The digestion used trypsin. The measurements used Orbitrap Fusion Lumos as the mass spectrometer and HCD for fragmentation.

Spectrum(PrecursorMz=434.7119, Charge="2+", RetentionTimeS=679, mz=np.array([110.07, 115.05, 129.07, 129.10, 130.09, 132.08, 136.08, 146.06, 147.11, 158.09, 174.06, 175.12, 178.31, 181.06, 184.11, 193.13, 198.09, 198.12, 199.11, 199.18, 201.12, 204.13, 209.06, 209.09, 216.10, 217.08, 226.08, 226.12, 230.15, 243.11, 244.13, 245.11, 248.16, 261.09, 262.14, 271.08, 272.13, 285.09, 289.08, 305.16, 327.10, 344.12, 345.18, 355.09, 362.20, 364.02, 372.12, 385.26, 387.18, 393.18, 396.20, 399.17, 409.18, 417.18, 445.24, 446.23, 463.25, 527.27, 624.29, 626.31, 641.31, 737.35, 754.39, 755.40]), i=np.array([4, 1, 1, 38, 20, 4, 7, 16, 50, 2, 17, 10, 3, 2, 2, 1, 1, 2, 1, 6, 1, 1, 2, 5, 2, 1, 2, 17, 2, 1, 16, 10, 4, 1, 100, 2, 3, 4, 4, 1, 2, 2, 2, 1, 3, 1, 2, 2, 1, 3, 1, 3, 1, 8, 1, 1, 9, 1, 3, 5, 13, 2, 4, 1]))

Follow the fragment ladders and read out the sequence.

A precursor at m/z 434.7119 with charge 2+ means a neutral mass of 867.409 Da.

y ions, from the C-terminus, starting at water plus a proton (19.018):
y1 147.11: +128.09 = K
y2 248.16: +101.05 = T
y3 362.20: +114.04 = N
y4 463.25: +101.05 = T
y5 626.31: +163.06 = Y
From the final y ion to the full peptide (MH+): 242.11 = possibly N + Q

What the steps support is {242.11}YTNTK; they leave the rest open.

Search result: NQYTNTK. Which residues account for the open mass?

242.11: NQ, 242.102 by calculation
Whole peptide: calculated 867.409 Da, measured 867.409.

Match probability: 98%
Fragment matches:
y1-H2O 129.10
y1-NH3 130.09
immonium Y 136.08
y1 147.11
b2-NH3 226.08
y2-H2O 230.15
b2 243.11
y2 248.16
y3-NH3 345.18
y3 362.20
y4-H2O 445.24
y4 463.25
y5 626.31
y6-NH3 737.35